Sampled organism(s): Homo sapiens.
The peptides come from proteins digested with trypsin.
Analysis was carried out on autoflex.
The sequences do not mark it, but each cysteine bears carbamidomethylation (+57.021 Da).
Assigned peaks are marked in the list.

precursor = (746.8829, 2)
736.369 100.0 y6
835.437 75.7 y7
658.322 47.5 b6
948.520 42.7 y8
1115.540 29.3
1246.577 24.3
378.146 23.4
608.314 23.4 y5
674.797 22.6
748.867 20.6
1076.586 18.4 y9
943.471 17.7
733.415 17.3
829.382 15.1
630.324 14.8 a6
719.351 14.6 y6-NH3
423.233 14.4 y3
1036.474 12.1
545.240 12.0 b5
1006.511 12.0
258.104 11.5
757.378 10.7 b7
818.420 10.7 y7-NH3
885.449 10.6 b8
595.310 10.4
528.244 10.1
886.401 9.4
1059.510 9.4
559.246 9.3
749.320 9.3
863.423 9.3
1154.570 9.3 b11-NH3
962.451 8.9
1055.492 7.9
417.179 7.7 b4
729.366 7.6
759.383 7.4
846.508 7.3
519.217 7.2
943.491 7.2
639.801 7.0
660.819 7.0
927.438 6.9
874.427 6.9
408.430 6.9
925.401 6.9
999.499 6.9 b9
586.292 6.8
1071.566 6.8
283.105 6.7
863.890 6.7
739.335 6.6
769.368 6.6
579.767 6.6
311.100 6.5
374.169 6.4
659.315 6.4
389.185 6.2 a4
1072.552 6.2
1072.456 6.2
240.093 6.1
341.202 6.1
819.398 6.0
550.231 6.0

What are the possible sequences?
VGMEQLVQNATFR [confident, 99%]

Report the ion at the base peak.
m/z 736.369 is labelled y6, which refers to the last 6 residues (QNATFR), charge 1+.

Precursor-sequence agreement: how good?
m/z calculated: 746.8825. Resulting error: +0.6 ppm.

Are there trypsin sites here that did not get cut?
Zero missed sites.

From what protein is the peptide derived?
FH1/FH2 domain-containing protein 1 (FHOD1, Q9Y613), residues 806 to 818.